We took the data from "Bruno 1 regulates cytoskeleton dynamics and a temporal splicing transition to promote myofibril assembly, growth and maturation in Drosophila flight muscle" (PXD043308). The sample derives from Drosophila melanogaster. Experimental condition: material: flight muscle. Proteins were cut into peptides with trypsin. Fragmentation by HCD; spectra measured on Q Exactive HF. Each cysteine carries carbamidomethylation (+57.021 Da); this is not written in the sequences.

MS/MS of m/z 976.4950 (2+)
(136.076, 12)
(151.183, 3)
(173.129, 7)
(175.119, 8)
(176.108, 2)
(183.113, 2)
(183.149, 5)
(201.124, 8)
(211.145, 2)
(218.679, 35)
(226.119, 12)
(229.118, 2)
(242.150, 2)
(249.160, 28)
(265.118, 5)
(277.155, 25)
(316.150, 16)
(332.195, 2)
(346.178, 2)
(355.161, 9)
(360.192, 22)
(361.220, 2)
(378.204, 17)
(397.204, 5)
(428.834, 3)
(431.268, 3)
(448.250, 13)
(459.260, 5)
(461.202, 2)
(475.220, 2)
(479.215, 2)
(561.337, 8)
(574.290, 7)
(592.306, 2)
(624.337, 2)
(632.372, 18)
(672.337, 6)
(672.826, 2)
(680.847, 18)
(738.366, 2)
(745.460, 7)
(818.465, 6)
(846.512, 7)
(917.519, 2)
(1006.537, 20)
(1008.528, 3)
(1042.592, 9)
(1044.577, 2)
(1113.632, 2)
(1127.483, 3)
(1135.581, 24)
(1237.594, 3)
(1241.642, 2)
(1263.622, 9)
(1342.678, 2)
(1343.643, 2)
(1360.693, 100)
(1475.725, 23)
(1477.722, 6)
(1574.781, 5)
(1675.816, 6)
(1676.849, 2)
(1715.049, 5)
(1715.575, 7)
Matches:
#1 LYTVDPQECTIALSSVR, almost certain, 99%
Modifications: only the fixed ones
Monoisotopic mass: 1950.9721 Da
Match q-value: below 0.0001
From protein: Trailer hitch, isoform H (tral, M9PF20)
Location: 26-42
Organism: Drosophila melanogaster
Observed mass: 1950.975 Da
Order not fixed by the main ion series: L1-Y2, S15-V16
Marked peaks: y1 at 175.119, y3 at 361.220, y4 at 448.250, y5 at 561.337, y6 at 632.372, y7 at 745.460, y8 at 846.512, y9 at 1006.537, y10 at 1135.581, y11 at 1263.622, y12 at 1360.693, y12++ at 680.847, y13 at 1475.725, y13++ at 738.366, y14 at 1574.781, y15 at 1675.816, b2 at 277.155, b3 at 378.204, b5 at 592.306, y12-H2O at 1342.678, y12-NH3 at 1343.643, y12-NH3++ at 672.337, b3-H2O at 360.192, b4-H2O at 459.260, b5-H2O at 574.290, a2 at 249.160, internal TV-CO at 173.129, internal TV-H2O at 183.113, internal TV at 201.124, internal PQ at 226.119, internal YT at 265.118, internal TVD at 316.150, internal PQE at 355.161, internal YTVD at 479.215, Imm-Y at 136.076